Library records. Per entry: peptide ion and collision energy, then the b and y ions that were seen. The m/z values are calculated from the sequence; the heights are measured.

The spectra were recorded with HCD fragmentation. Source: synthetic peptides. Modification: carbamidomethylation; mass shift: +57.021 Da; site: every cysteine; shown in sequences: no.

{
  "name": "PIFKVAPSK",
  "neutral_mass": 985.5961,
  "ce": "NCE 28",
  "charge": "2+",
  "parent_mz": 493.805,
  "mz_array": [147.113, 211.144, 234.145, 331.198, 358.213, 377.237, 388.737, 402.235, 445.279, 486.307, 501.303, 585.376, 629.398, 656.413, 753.466, 776.466, 840.498, 889.551],
  "intensity_array": [9, 33, 5, 24, 7, 2, 10, 14, 11, 6, 16, 6, 18, 12, 2, 100, 6, 19],
  "annotation": ["y1+", "b2+", "y2+", "y3+", "b3+", "b7++", "y7++", "y4+", "y8++", "b4+", "y5+", "b5+", "y6+", "b6+", "b7+", "y7+", "b8+", "y8+"]
}

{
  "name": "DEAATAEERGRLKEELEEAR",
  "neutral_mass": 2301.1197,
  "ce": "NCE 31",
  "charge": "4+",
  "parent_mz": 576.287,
  "mz_array": [245.077, 246.156, 316.114, 504.241, 538.957, 605.650, 639.333, 663.012, 686.691, 729.705],
  "intensity_array": [18, 4, 4, 1, 3, 3, 19, 40, 100, 2],
  "annotation": ["b2+", "y2+", "b3+", "y4+", "y13+++", "y15+++", "y16+++", "y17+++", "y18+++", "y19+++"]
}

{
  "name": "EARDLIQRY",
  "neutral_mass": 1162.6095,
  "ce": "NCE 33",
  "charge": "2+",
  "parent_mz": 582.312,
  "mz_array": [182.081, 201.087, 338.182, 357.188, 466.241, 472.215, 482.272, 491.775, 517.791, 579.325, 585.299, 692.409, 698.383, 807.436, 826.442],
  "intensity_array": [10, 3, 8, 10, 24, 27, 5, 69, 100, 25, 16, 35, 39, 31, 21],
  "annotation": ["y1+", "b2+", "y2+", "b3+", "y3+", "b4+", "y7++", "b8++", "y8++", "y4+", "b5+", "y5+", "b6+", "y6+", "b7+"]
}

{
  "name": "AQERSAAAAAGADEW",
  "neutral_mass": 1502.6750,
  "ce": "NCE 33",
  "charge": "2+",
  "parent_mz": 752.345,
  "mz_array": [200.103, 205.097, 329.146, 334.140, 357.680, 393.199, 428.717, 449.167, 464.236, 485.247, 492.746, 520.204, 528.265, 572.279, 577.225, 585.779, 643.316, 648.262, 714.353, 719.299, 785.390, 856.427, 927.464, 984.486, 1055.523, 1170.550, 1175.544, 1299.592, 1304.587],
  "intensity_array": [28, 99, 2, 14, 8, 45, 69, 8, 23, 11, 25, 3, 3, 7, 3, 2, 16, 7, 38, 3, 70, 100, 65, 34, 37, 71, 1, 35, 4],
  "annotation": ["b2+", "y1+", "b3+", "y2+", "b7++", "b8++", "b9++", "y3+", "b10++", "b4+", "b11++", "y4+", "b12++", "b5+", "y5+", "b13++", "b6+", "y6+", "b7+", "y7+", "b8+", "b9+", "b10+", "b11+", "b12+", "b13+", "y12+", "b14+", "y13+"]
}

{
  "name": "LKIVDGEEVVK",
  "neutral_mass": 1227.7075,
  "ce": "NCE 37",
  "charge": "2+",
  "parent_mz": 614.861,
  "mz_array": [147.113, 242.186, 246.181, 345.250, 355.270, 454.339, 474.292, 558.319, 603.335, 660.356, 775.383, 874.452, 884.472, 983.541, 987.536],
  "intensity_array": [28, 86, 32, 26, 54, 6, 24, 16, 4, 55, 59, 98, 11, 3, 100],
  "annotation": ["y1+", "b2+", "y2+", "y3+", "b3+", "b4+", "y4+", "y10++", "y5+", "y6+", "y7+", "y8+", "b8+", "b9+", "y9+"]
}

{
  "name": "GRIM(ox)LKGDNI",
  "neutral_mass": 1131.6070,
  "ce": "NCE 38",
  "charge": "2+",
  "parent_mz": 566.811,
  "mz_array": [132.102, 214.130, 246.145, 294.170, 327.214, 358.218, 361.172, 386.729, 444.242, 474.249, 501.263, 546.288, 587.333, 659.372, 715.428, 772.450, 887.477, 1001.520],
  "intensity_array": [35, 39, 30, 5, 18, 11, 2, 27, 100, 66, 32, 27, 100, 7, 37, 18, 39, 6],
  "annotation": ["y1+", "b2+", "y2+", "b5++", "b3+", "b6++", "y3+", "b7++", "b8++", "b4+", "b9++", "y5+", "b5+", "y6+", "b6+", "b7+", "b8+", "b9+"]
}

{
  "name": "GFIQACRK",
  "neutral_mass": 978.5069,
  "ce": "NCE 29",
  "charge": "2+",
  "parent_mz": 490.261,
  "mz_array": [147.113, 205.097, 303.214, 318.181, 331.674, 388.216, 446.240, 461.750, 463.245, 534.282, 662.340, 775.424, 833.409],
  "intensity_array": [5, 34, 4, 13, 15, 53, 1, 11, 15, 64, 100, 41, 3],
  "annotation": ["y1+", "b2+", "y2+", "b3+", "y5++", "y6++", "b4+", "y7++", "y3+", "y4+", "y5+", "y6+", "b7+"]
}

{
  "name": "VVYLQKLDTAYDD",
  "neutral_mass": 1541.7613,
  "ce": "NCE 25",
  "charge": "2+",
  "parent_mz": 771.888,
  "mz_array": [134.045, 199.144, 249.072, 362.207, 412.135, 475.292, 483.172, 530.805, 566.324, 584.220, 603.350, 647.856, 672.820, 699.247, 705.369, 722.354, 731.445, 812.331, 844.529, 940.426, 959.556, 1060.604, 1068.484, 1131.641, 1181.568, 1294.704, 1344.632],
  "intensity_array": [9, 100, 96, 69, 64, 19, 11, 7, 8, 8, 18, 5, 13, 5, 7, 2, 5, 6, 17, 29, 17, 11, 31, 44, 30, 14, 44],
  "annotation": ["y1+", "b2+", "y2+", "b3+", "y3+", "b4+", "y4+", "b9++", "b10++", "y5+", "b5+", "b11++", "y11++", "y6+", "b12++", "y12++", "b6+", "y7+", "b7+", "y8+", "b8+", "b9+", "y9+", "b10+", "y10+", "b11+", "y11+"]
}